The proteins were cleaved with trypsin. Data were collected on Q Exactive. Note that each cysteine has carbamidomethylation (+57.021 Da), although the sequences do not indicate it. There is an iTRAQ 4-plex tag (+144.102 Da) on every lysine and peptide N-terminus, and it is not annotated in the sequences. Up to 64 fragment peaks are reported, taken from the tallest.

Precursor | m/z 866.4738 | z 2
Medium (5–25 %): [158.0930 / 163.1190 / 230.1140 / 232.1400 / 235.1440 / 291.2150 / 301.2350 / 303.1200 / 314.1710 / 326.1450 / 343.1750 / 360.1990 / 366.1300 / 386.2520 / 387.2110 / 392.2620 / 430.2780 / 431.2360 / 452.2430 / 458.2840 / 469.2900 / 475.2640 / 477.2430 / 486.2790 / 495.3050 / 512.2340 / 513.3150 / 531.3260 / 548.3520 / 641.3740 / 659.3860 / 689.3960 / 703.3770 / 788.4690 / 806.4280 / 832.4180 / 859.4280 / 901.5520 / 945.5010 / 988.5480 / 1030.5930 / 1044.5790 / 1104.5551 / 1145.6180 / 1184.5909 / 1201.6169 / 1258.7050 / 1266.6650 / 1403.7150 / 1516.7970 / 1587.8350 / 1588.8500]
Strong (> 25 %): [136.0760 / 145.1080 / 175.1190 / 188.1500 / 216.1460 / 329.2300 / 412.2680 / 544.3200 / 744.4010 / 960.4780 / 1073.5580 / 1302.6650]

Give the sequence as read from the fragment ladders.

Precursor record: m/z 866.4738 | charge 2+ | neutral mass 1730.933 Da.

Take water plus a proton (19.018) as the start and read the y series from the C-terminus:
y1 175.1190: +156.1012 = R
y2 232.1400: +57.0210 = G
y3 360.1990: +128.0590 = Q
y4 431.2360: +71.0370 = A
y5 544.3200: +113.0840 = L/I
y7 744.4010: +200.0810 = a gap that fits A + E (order open)
y8 859.4280: +115.0270 = D
y9 960.4780: +101.0500 = T
y10 1073.5580: +113.0800 = L/I
y11 1201.6169: +128.0589 = Q
y12 1302.6650: +101.0481 = T
y13 1403.7150: +101.0500 = T
y14 1516.7970: +113.0820 = L/I
What remains between the final y ion and the whole peptide (MH+)? 215.14 = A with the terminal +144.10

b series, N-terminal end first, starting from the mass of a proton (1.007):
b1 216.1460: +215.1387 = A with the terminal +144.10
b2 329.2300: +113.0840 = L/I
b3 430.2780: +101.0480 = T
b4 531.3260: +101.0480 = T
b5 659.3860: +128.0600 = Q
b ion 988.5480: +329.1620 = an unassigned stretch

Reading, N- to C-terminus: ALTTQLTD[gap 200.0810]LAQGR (unresolved stretches are given as masses). Any L could be I.

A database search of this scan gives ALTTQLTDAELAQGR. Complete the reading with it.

The gap of 200.0810 is AE, calculated 200.080.
Whole peptide: calculated 1730.928 Da, measured 1730.933.

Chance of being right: 0.99
Assignments: cleaved tag = 145.1080, y1-NH3 = 158.0930, y1 = 175.1190, a1 = 188.1500, b1 = 216.1460, int(TQ) = 230.1140, y2 = 232.1400, a2 = 301.2350, int(AEL) = 314.1710, b2 = 329.2300, y3-NH3 = 343.1750, y3 = 360.1990, b3-H2O = 412.2680, b3 = 430.2780, y4 = 431.2360, b4-H2O = 513.3150, b4 = 531.3260, y5 = 544.3200, b5-H2O = 641.3740, b5 = 659.3860, y7 = 744.4010, y8 = 859.4280, y9 = 960.4780, b8 = 988.5480, y10 = 1073.5580, y11-NH3 = 1184.5909, y11 = 1201.6169, y12 = 1302.6650, y13 = 1403.7150, y14 = 1516.7970